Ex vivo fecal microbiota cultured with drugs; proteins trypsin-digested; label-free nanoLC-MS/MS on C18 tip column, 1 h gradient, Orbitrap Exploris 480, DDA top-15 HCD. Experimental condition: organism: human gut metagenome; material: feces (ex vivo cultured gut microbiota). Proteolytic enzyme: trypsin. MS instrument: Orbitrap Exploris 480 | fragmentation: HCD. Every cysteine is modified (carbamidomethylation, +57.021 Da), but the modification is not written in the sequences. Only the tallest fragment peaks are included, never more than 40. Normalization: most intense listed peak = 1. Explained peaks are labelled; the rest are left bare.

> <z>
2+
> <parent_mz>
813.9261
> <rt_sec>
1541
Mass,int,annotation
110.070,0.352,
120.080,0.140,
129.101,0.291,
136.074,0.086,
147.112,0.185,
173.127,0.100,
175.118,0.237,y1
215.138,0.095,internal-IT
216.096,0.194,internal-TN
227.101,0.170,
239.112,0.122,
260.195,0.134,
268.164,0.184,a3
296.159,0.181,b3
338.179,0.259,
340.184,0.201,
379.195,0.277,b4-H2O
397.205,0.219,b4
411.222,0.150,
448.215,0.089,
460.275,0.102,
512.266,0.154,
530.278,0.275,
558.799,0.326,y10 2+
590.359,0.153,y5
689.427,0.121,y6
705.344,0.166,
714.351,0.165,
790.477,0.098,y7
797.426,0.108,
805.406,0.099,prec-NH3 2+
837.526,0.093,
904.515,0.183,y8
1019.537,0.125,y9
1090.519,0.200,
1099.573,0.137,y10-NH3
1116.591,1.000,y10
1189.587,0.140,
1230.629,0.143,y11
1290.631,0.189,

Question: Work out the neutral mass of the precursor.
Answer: It is 1625.838 Da, since (m/z − 1.00728) × 2 gives that value.

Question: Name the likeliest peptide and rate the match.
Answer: [Gln->pyro-Glu]-QAITNPDNTVSSIKR
Certainty: 99%
Probable co-eluting peptide: TVHTVTDEAVDAELK (2+, m/z 814.41): 147.11 y1 | 260.20 y2 | 338.18 b3 | 460.28 y4 | 1090.52 y10 | 1189.59 y11 | 1290.63 y12